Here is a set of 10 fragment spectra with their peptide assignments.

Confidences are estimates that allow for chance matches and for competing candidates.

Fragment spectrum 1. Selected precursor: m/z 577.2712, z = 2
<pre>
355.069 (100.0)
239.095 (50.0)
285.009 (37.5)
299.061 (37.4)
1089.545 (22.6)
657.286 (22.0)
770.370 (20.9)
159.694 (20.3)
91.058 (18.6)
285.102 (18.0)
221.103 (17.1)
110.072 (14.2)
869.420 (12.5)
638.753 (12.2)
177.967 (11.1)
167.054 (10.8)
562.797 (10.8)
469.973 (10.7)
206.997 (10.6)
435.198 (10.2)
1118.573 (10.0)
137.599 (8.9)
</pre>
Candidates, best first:
1. M[Oxidation]HVLHC[Carbamidomethyl]QGR, probability 90%
Identified fragments:
- 657.286: y5+
- 770.370: y6+
- 285.102: b2+
- 221.103: b2-CH4SO+
- 110.072: imm. H

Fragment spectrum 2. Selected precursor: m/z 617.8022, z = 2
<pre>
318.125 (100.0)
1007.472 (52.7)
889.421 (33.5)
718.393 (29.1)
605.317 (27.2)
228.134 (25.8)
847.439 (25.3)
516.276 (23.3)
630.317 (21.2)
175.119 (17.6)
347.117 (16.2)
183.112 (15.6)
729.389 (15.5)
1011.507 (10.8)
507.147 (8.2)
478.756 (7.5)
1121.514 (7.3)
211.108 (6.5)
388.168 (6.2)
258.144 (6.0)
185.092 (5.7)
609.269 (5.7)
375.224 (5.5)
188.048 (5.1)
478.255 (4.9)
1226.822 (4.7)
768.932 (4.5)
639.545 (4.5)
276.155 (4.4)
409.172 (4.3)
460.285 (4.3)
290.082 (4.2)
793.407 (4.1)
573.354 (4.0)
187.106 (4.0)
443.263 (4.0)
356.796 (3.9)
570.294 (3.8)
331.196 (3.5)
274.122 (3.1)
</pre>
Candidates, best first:
1. LNC[Carbamidomethyl]EITEVEK, probability 99%
Identified fragments:
- 276.155: y2+
- 375.224: y3+
- 605.317: y5+
- 718.393: y6+
- 847.439: y7+
- 1007.472: y8+
- 1121.514: y9+
- 228.134: b2+
- 388.168: b3+
- 258.144: y2-H2O+
- 211.108: b2-NH3+

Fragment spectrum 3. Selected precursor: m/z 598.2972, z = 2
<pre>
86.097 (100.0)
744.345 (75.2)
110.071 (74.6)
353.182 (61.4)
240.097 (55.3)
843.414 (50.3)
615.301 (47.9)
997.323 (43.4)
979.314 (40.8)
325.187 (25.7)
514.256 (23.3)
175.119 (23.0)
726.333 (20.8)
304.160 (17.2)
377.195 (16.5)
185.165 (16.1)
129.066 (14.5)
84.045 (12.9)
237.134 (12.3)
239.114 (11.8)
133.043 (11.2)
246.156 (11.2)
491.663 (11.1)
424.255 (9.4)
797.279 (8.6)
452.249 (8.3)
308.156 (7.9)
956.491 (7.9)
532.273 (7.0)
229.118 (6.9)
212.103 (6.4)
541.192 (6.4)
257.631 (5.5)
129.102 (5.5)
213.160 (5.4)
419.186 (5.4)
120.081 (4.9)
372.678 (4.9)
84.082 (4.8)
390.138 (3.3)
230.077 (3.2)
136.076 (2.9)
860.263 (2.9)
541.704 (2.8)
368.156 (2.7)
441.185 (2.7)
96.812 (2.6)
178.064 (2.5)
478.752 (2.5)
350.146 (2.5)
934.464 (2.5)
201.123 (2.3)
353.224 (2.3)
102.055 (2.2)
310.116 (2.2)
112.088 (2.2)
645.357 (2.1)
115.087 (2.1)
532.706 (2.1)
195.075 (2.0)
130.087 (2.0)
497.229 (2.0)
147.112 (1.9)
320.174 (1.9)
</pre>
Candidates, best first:
1. [Gln->pyro-Glu]-QQLVETHMAR, probability 99%
Identified fragments:
- 175.119: y1+
- 246.156: y2+
- 377.195: y3+
- 514.256: y4+
- 615.301: y5+
- 308.156: y5++
- 744.345: y6+
- 372.678: y6++
- 843.414: y7+
- 956.491: y8+
- 478.752: y8++
- 240.097: b2+
- 353.182: b3+
- 452.249: b4+
- 497.229: y4-NH3+
- 726.333: y6-H2O+
- 84.045: a1+
- 212.103: a2+
- 325.187: a3+
- 424.255: a4+
- 185.165: int. LV-CO
- 201.123: int. VE-CO
- 213.160: int. LV
- 229.118: int. VE
- 239.114: int. TH
- 350.146: int. ETH-H2O
- 368.156: int. ETH
- 86.097: imm. L/I
- 102.055: imm. E
- 110.071: imm. H
- 112.088: imm. R-NH3

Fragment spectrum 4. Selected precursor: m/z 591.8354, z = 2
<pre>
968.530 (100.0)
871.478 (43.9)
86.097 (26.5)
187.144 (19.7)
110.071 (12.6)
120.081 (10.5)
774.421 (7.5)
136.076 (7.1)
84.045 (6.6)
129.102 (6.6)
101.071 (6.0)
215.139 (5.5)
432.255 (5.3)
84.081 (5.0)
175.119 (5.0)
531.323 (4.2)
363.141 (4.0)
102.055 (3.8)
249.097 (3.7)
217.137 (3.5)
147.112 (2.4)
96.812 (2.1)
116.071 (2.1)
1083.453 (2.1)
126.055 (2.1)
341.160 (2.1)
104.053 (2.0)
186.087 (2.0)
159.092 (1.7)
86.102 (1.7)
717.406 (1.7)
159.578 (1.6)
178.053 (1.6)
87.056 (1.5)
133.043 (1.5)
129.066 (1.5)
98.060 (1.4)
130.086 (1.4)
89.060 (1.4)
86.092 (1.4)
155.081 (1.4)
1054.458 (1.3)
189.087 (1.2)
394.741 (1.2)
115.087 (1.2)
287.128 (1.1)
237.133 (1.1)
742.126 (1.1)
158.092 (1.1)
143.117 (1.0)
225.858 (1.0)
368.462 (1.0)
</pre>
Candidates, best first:
1. TLPPGWVSLGR, probability 99%
Identified fragments:
- 175.119: y1+
- 432.255: y4+
- 531.323: y5+
- 717.406: y6+
- 774.421: y7+
- 871.478: y8+
- 968.530: y9+
- 215.139: b2+
- 158.092: y1-NH3+
- 187.144: a2+
- 155.081: int. PG
- 341.160: int. PGW
- 86.097: imm. L/I
- 159.092: imm. W

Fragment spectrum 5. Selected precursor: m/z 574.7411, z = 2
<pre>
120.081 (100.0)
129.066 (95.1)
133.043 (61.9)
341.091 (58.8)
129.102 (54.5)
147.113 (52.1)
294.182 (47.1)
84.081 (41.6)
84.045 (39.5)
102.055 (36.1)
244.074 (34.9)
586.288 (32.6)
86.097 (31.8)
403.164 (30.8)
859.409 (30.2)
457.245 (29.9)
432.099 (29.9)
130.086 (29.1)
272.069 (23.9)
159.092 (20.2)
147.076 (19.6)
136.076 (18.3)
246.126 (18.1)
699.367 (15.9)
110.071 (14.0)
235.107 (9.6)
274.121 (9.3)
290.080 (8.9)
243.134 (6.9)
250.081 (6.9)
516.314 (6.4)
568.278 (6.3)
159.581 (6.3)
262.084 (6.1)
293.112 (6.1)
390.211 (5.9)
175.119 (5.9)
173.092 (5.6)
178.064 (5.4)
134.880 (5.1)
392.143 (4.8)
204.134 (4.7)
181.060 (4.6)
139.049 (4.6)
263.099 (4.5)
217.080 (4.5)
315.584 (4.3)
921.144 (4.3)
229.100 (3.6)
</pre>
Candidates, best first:
1. EC[Carbamidomethyl]C[Carbamidomethyl]LEYFK, probability 99%
Identified fragments:
- 147.113: y1+
- 294.182: y2+
- 457.245: y3+
- 586.288: y4+
- 699.367: y5+
- 859.409: y6+
- 290.080: b2+
- 129.102: y1-H2O+
- 130.086: y1-NH3+
- 568.278: y4-H2O+
- 272.069: b2-H2O+
- 432.099: b3-H2O+
- 102.055: a1+
- 262.084: a2+
- 243.134: int. LE
- 246.126: int. C[Carbamidomethyl]L-CO
- 274.121: int. C[Carbamidomethyl]L
- 293.112: int. EY
- 403.164: int. C[Carbamidomethyl]LE
- 84.045: imm. E-H2O
- 84.081: imm. K-NH3
- 86.097: imm. L/I
- 120.081: imm. F
- 133.043: imm. C(cam)
- 136.076: imm. Y

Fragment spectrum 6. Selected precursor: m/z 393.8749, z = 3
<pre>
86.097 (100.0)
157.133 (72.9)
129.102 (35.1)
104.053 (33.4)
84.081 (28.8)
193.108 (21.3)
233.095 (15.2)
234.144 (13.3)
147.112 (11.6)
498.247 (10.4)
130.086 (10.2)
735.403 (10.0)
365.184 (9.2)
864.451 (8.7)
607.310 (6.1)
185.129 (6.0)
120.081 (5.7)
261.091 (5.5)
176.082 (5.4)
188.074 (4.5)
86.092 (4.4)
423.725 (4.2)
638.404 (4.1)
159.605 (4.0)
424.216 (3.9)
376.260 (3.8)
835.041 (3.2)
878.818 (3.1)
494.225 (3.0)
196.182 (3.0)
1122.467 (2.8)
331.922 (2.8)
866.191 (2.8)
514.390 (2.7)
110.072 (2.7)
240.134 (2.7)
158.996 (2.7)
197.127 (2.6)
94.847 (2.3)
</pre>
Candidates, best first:
1. AIMEKLEMSK, probability 99%
Identified fragments:
- 147.112: y1+
- 234.144: y2+
- 365.184: y3+
- 494.225: y4+
- 607.310: y5+
- 735.403: y6+
- 864.451: y7+
- 498.247: y8++
- 185.129: b2+
- 129.102: y1-H2O+
- 130.086: y1-NH3+
- 423.725: y7-H2O++
- 424.216: y7-NH3++
- 157.133: a2+
- 233.095: int. ME-CO
- 261.091: int. ME
- 84.081: imm. K-NH3
- 86.097: imm. L/I
- 104.053: imm. M

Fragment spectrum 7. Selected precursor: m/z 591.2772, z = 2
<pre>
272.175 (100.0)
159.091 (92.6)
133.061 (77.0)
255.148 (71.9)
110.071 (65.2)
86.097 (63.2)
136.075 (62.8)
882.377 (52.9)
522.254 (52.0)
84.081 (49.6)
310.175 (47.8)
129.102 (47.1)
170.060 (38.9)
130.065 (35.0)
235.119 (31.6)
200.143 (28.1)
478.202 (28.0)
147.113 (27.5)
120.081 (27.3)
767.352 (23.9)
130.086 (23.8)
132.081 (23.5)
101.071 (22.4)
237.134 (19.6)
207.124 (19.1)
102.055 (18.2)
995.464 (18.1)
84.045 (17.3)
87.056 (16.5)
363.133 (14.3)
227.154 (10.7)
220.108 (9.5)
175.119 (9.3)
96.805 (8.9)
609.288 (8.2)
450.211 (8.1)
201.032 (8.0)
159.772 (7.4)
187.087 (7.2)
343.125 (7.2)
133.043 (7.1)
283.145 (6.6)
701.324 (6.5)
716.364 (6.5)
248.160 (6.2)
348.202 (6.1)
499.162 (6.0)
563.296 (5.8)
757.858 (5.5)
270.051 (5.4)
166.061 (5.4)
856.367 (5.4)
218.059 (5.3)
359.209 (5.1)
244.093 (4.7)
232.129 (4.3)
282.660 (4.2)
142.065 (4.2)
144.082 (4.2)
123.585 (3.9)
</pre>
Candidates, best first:
1. WLDGTSPDYK, probability 99%
Identified fragments:
- 147.113: y1+
- 310.175: y2+
- 522.254: y4+
- 609.288: y5+
- 767.352: y7+
- 882.377: y8+
- 995.464: y9+
- 129.102: y1-H2O+
- 130.086: y1-NH3+
- 272.175: a2+
- 84.081: imm. K-NH3
- 86.097: imm. L/I
- 136.075: imm. Y
- 159.091: imm. W

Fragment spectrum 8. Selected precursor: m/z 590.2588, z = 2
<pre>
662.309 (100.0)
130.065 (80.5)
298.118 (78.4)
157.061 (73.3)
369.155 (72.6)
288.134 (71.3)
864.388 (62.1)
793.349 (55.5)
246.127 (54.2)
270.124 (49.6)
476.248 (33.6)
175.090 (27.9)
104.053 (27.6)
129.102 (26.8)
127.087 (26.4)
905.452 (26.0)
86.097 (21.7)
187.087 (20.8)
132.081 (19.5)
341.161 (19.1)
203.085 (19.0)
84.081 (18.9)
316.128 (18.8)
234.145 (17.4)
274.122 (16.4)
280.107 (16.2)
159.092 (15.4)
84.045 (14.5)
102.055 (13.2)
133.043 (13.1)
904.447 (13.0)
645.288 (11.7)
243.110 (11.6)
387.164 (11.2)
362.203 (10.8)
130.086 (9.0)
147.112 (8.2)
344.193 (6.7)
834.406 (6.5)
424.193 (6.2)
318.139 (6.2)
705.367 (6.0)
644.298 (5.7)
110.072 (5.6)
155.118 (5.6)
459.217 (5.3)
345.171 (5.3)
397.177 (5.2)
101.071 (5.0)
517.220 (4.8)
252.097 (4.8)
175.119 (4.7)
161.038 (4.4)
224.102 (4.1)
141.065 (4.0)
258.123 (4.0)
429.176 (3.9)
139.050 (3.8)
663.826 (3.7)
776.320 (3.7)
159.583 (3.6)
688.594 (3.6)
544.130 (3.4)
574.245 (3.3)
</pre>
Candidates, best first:
1. EWAMADNQSK, probability 99%
Identified fragments:
- 147.112: y1+
- 234.145: y2+
- 362.203: y3+
- 476.248: y4+
- 662.309: y6+
- 793.349: y7+
- 397.177: y7++
- 864.388: y8+
- 316.128: b2+
- 387.164: b3+
- 129.102: y1-H2O+
- 130.086: y1-NH3+
- 344.193: y3-H2O+
- 345.171: y3-NH3+
- 459.217: y4-NH3+
- 574.245: y5-NH3+
- 644.298: y6-H2O+
- 645.288: y6-NH3+
- 776.320: y7-NH3+
- 517.220: y9-NH3++
- 298.118: b2-H2O+
- 369.155: b3-H2O+
- 102.055: a1+
- 288.134: a2+
- 175.090: int. AM-CO
- 203.085: int. AM
- 243.110: int. NQ
- 258.123: int. WA
- 274.122: int. AMA
- 84.045: imm. E-H2O
- 84.081: imm. K-NH3
- 101.071: imm. Q
- 104.053: imm. M
- 159.092: imm. W

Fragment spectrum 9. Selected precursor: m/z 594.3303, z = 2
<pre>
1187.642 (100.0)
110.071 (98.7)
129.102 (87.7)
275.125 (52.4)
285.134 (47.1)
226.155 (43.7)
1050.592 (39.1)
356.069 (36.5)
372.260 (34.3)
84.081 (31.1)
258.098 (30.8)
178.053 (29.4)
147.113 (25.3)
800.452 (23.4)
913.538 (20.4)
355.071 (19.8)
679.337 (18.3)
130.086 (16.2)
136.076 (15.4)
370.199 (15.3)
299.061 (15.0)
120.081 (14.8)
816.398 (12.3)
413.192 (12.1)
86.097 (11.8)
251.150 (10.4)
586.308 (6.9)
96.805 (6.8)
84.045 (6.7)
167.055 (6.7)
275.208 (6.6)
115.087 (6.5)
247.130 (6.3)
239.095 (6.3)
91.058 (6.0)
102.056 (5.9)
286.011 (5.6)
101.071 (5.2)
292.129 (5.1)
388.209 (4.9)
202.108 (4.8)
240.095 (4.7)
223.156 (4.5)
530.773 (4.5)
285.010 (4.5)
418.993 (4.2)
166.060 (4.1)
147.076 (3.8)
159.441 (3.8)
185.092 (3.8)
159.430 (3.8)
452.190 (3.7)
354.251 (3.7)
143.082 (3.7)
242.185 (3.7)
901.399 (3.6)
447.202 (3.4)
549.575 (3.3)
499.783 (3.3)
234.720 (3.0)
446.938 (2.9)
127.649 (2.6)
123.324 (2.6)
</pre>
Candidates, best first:
1. HHLGLEEPKK, probability 99%
Identified fragments:
- 147.113: y1+
- 275.208: y2+
- 372.260: y3+
- 800.452: y7+
- 913.538: y8+
- 1050.592: y9+
- 275.125: b2+
- 388.209: b3+
- 816.398: b7+
- 129.102: y1-H2O+
- 130.086: y1-NH3+
- 354.251: y3-H2O+
- 370.199: b3-H2O+
- 247.130: a2+
- 84.045: imm. E-H2O
- 84.081: imm. K-NH3
- 86.097: imm. L/I
- 102.056: imm. E
- 110.071: imm. H

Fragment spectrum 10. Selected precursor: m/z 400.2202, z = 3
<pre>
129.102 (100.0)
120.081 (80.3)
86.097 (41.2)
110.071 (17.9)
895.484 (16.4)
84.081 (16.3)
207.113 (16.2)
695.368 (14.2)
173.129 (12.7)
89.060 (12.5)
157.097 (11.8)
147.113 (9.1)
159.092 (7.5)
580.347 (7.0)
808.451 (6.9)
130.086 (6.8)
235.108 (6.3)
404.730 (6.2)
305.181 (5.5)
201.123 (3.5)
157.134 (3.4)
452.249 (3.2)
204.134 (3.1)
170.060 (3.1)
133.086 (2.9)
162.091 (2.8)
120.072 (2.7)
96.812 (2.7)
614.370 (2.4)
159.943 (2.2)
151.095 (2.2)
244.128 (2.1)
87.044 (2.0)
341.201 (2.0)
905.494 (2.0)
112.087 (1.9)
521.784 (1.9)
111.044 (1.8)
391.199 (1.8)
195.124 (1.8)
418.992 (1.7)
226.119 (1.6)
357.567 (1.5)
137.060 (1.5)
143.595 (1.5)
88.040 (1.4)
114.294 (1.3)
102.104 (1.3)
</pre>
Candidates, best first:
1. GVFSIDKFTGK, probability 99%
Identified fragments:
- 147.113: y1+
- 204.134: y2+
- 305.181: y3+
- 452.249: y4+
- 580.347: y5+
- 695.368: y6+
- 808.451: y7+
- 404.730: y7++
- 895.484: y8+
- 521.784: y9++
- 157.097: b2+
- 391.199: b4+
- 130.086: y1-NH3+
- 129.102: a2+
- 173.129: int. SI-CO
- 201.123: int. SI
- 207.113: int. FS-CO
- 235.108: int. FS
- 244.128: int. DK
- 84.081: imm. K-NH3
- 86.097: imm. L/I
- 88.040: imm. D
- 120.081: imm. F

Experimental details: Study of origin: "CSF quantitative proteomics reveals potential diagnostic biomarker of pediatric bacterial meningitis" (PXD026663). organism=Homo sapiens. The peptides come from proteins digested with trypsin. Data were collected on Q Exactive. Note that fragments of known charge are reported as if singly charged.